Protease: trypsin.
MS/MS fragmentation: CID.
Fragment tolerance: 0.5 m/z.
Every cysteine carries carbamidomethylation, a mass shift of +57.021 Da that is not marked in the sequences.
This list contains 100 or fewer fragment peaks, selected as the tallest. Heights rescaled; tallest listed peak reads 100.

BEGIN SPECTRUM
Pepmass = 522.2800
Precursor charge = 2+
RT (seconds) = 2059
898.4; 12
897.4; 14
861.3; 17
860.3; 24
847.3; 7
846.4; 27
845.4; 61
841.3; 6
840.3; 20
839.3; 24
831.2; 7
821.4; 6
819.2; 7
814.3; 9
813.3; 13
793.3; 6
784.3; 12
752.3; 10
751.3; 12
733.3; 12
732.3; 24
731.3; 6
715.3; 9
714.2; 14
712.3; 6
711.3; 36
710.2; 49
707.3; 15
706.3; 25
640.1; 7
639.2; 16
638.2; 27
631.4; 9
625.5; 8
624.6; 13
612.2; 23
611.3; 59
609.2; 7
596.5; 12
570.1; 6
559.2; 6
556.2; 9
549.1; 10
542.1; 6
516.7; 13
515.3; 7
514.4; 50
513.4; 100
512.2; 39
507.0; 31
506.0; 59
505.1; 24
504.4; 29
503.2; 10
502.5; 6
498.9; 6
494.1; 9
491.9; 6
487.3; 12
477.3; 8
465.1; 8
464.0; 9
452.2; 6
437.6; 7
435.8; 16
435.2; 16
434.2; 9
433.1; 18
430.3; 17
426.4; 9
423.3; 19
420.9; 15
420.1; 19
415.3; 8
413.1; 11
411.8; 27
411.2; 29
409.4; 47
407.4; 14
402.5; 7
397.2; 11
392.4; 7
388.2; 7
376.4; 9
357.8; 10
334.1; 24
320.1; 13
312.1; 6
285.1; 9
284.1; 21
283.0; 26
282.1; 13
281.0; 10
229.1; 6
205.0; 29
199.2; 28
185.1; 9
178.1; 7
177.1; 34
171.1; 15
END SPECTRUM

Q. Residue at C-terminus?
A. Lysine, written K.

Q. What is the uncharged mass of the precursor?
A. M = (m/z − 1.00728) × 2 = 1042.545 Da.

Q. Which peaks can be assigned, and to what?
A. {"a2": 177.1, "b2": 205.0, "b3": 334.1, "y3": 397.2, "y7^2": 420.1, "b4": 433.1, "y4": 512.2, "precursor-H2O^2": 513.4, "y5": 611.3, "y5 iso1": 612.2, "y6": 710.2, "b7": 784.3, "y7-H2O": 821.4, "y7": 839.3, "b8": 897.4}

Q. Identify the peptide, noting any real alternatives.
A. GFEVVDHIK
Conf.: 0.99

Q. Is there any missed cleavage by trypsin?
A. None.